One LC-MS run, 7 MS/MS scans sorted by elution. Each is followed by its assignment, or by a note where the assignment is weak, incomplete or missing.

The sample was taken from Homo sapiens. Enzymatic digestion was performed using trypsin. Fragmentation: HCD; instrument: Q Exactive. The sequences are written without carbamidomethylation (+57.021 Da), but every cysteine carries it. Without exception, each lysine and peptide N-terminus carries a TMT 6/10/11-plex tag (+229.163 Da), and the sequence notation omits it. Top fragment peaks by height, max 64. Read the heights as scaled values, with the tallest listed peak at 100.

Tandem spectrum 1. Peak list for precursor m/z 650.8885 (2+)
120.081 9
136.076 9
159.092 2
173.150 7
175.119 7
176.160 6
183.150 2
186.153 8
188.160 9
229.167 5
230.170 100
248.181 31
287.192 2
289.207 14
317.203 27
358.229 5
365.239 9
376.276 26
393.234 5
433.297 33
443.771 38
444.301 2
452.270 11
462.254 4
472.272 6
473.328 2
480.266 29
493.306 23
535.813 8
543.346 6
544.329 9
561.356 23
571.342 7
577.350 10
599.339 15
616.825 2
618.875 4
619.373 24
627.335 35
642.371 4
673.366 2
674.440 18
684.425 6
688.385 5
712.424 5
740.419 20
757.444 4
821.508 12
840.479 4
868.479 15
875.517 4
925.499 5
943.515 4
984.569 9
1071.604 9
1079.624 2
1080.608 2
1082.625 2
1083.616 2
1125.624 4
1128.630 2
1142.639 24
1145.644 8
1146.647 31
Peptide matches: {"SYFLQGK": "99%"}
Calculated mass: 1299.7593 Da
Bond coverage: 6 of 6
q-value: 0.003
From protein: Coatomer subunit beta' (COPB2, P35606)
Location: 731-737
Organism: Homo sapiens
Fragment ions: imm(F) (120.081), imm(Y) (136.076), intact tag (230.170), a1 (289.207), b1 (317.203), y1 (376.276), y2 (433.297), a2 (452.270), b2-H2O (462.254), b2 (480.266), y3-H2O (543.346), y3-NH3 (544.329), y3 (561.356), a3 (599.339), b3 (627.335), parent-NH3^2 (642.371), y4 (674.440), a4 (712.424), b4 (740.419), y5 (821.508), a5 (840.479), b5 (868.479), b6 (925.499), y6 (984.569)

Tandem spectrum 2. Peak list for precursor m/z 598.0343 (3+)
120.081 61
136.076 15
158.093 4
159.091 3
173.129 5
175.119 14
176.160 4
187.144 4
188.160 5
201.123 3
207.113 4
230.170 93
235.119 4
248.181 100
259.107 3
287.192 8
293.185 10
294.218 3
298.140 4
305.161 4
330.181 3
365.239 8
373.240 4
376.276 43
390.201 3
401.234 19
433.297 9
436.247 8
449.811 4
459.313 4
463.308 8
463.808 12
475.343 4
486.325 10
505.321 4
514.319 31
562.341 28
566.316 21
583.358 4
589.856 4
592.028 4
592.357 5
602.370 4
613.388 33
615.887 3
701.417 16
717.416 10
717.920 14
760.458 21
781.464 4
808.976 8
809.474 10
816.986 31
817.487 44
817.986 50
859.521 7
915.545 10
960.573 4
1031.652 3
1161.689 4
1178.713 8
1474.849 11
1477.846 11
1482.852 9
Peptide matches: {"GNIVFVTLRGEK via the M+1 peak": "99%"}
Calculated mass: 1790.0820 Da
Bond coverage: 10 of 11
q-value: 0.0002
From protein: WD repeat-containing protein 3 (WDR3, Q9UNX4)
Location: 24-35
Organism: Homo sapiens
Fragment ions: imm(F) (120.081), intact tag (230.170), b1 (287.192), a2 (373.240), y1 (376.276), b2 (401.234), a3 (486.325), y2 (505.321), b3 (514.319), y3 (562.341), y8^2 (589.856), parent-NH3^3 (592.028), b4 (613.388), y4-NH3 (701.417), b5 (760.458), b6 (859.521), y6-NH3 (915.545), b7 (960.573), y7 (1031.652), y8-NH3 (1161.689), y8 (1178.713)

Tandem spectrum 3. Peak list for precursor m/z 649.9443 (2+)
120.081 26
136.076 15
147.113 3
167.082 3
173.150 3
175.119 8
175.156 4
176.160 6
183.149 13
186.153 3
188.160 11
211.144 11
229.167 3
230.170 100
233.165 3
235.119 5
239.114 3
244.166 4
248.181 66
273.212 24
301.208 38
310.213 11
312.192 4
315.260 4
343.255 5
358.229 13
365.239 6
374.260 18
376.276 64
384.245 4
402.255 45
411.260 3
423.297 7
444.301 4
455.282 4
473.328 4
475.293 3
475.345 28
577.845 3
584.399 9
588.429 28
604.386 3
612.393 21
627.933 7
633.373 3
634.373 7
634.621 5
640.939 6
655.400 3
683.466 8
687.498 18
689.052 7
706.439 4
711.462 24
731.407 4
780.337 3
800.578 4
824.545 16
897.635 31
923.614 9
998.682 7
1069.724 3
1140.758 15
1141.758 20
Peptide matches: {"ATPIVLVK": "99%"}
Calculated mass: 1297.8739 Da
Bond coverage: 7 of 7
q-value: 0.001
From protein: Villin-like protein (VILL, O15195)
Location: 683-690
Organism: Homo sapiens
Fragment ions: PI-CO internal (183.149), PI internal (211.144), intact tag (230.170), a1 (273.212), b1 (301.208), PIV internal (310.213), TPI internal (312.192), a2 (374.260), y1 (376.276), b2-H2O (384.245), b2 (402.255), TPIV internal (411.260), PIVL internal (423.297), y2 (475.345), a4 (584.399), y3 (588.429), b4 (612.393), parent-H2O^2 (640.939), a5 (683.466), y4 (687.498), b5 (711.462), y5 (800.578), b6 (824.545), y6 (897.635), b7 (923.614), y7 (998.682)

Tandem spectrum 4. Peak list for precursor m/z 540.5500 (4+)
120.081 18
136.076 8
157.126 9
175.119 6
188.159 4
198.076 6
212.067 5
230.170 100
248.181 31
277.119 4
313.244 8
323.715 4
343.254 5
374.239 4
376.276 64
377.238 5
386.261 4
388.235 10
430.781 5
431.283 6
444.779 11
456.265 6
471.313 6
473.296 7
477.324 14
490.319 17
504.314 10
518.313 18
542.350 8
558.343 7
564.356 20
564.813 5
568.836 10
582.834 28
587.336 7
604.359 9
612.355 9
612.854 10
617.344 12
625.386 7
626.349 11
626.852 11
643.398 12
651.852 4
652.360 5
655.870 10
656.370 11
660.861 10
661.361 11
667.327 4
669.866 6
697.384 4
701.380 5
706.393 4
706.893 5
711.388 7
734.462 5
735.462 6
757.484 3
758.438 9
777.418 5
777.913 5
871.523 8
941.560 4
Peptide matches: {"FIRELFESSTNNNK via the M+2 peak": "99%"}
Calculated mass: 2156.1632 Da
Bond coverage: 11 of 13
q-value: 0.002
From protein: Unconventional myosin-VI (MYO6, Q9UM54)
Location: 616-629
Organism: Homo sapiens
Fragment ions: imm(F) (120.081), intact tag (230.170), FE internal (277.119), b3^2 (323.715), y1 (376.276), b1 (377.238), b4^2 (388.235), b5^2 (444.779), y2-NH3 (473.296), b2 (490.319), b6^2 (518.313), b7^2 (582.834), y3-NH3 (587.336), y3 (604.359), b8-H2O^2 (617.344), b8^2 (626.349), b8^2 M+1 (626.852), b9-H2O^2 (660.861), b9-H2O^2 M+1 (661.361), b9^2 (669.866), y4-NH3 (701.380), b10-H2O^2 (711.388), b4-NH3 (758.438), b11^2 (777.418), b11^2 M+1 (777.913), b5-NH3 (871.523)

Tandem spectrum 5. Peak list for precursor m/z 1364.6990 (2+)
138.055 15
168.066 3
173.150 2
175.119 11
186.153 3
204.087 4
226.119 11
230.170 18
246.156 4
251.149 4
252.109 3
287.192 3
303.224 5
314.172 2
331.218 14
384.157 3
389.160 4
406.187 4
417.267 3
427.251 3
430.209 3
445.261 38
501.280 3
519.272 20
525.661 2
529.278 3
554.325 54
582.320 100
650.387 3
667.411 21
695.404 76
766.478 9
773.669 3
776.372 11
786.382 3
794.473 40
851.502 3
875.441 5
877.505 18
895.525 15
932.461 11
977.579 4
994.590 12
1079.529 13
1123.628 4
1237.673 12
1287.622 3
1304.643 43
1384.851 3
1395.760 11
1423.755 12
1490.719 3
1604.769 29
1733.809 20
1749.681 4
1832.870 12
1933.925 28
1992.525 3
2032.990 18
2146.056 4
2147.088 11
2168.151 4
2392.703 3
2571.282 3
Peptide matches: {"TNHLVTVEGGWPQFGVGAEICAR via the M+1 peak": "99%"}
Calculated mass: 2726.3802 Da
Bond coverage: 18 of 22
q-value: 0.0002
From protein: Pyruvate dehydrogenase E1 component subunit beta, mitochondrial (PDHB, P11177)
Location: 286-308
Organism: Homo sapiens
Fragment ions: y1 (175.119), PQ internal (226.119), intact tag (230.170), y2 (246.156), HL internal (251.149), NH internal (252.109), a1 (303.224), AEI internal (314.172), b1 (331.218), y3-NH3 (389.160), y3 (406.187), a2 (417.267), b2-H2O (427.251), PQFG internal (430.209), b2 (445.261), y4 (519.272), PQFGV internal (529.278), a3 (554.325), b3 (582.320), a4 (667.411), b4 (695.404), a5 (766.478), y7 (776.372), b5 (794.473), y8 (875.441), b6-H2O (877.505), b6 (895.525), y9 (932.461), b7 (994.590), y10 (1079.529), b8 (1123.628), b10 (1237.673), y12-NH3 (1287.622), y12 (1304.643), a11 (1395.760), b11 (1423.755), y13 (1490.719), y15 (1604.769), y16 (1733.809), y17 (1832.870), y18 (1933.925), y19 (2032.990)

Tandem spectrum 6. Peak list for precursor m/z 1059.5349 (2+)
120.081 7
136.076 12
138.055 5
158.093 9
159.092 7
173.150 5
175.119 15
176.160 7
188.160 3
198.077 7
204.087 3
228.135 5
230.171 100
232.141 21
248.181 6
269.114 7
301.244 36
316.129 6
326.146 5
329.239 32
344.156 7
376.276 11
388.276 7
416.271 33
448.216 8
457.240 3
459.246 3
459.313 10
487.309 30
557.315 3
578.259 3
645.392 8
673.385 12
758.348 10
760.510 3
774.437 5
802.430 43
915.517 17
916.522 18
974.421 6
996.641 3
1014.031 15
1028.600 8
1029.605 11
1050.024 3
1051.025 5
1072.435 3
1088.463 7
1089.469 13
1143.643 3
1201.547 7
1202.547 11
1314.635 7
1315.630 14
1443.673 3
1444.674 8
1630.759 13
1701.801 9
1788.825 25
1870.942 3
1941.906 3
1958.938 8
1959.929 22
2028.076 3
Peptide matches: {"VSAWELINSEYFSEGR via the M+2 peak": "70%", "VSAWELIN(+0.98)SEYFSEGR via the M+1 peak": "30%"}
From protein: Epiplakin (EPPK1, P58107)
Location: 831-846
Organism: Homo sapiens
Fragment ions, taking the likeliest candidate: imm(F) (120.081), imm(Y) (136.076), y1-NH3 (158.093), imm(W) (159.092), y1 (175.119), IN internal (228.135), intact tag (230.171), y2 (232.141), a1 (301.244), WE internal (316.129), b1 (329.239), y3-NH3 (344.156), a2 (388.276), b2 (416.271), y4 (448.216), a3 (459.313), b3 (487.309), y5-NH3 (578.259), a4 (645.392), b4 (673.385), y6 (758.348), a5 (774.437), b5 (802.430), b6 (915.517), b6 M+1 (916.522), y8 (974.421), b7 (1028.600), b7 M+1 (1029.605), parent-NH3^2 (1050.024), y9 (1088.463), y9 M+1 (1089.469), y10 (1201.547), y10 M+1 (1202.547), y11 (1314.635), y11 M+1 (1315.630), y12 (1443.673), y12 M+1 (1444.674)

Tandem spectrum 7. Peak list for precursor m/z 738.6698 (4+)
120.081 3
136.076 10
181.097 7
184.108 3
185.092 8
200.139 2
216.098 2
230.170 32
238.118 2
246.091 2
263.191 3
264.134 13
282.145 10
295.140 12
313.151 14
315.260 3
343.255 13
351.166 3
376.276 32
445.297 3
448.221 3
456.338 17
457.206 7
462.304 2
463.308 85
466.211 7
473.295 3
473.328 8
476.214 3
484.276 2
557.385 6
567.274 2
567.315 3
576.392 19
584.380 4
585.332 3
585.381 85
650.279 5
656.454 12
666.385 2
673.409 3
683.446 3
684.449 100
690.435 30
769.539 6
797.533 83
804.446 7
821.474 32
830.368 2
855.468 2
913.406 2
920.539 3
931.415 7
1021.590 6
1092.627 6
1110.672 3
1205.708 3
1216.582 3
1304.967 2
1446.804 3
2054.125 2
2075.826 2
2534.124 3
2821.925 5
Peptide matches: {"LLEVIPSQYSSPTTIATVMNLSK via the M+1 peak": "98%"}
Calculated mass: 2949.6502 Da
Bond coverage: 15 of 22
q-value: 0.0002
From protein: Peroxisomal bifunctional enzyme (EHHADH, Q08426)
Location: 442-464
Organism: Homo sapiens
Fragment ions: imm(Y) (136.076), PS internal (185.092), SQ internal (216.098), intact tag (230.170), MN internal (246.091), PSQ-H2O internal (295.140), PSQ internal (313.151), a1 (315.260), b1 (343.255), y1 (376.276), y2-H2O (445.297), b2 (456.338), y2 (463.308), PSQY internal (476.214), PTTIA internal (484.276), a3 (557.385), y3 (576.392), b3 (585.381), PSQYSS internal (650.279), a4 (656.454), y4-NH3 (673.409), b4 (684.449), y4 (690.435), a5 (769.539), b5 (797.533), y5-NH3 (804.446), y5 (821.474), y6 (920.539), y7 (1021.590), y8 (1092.627), y9 (1205.708), b11 (1446.804)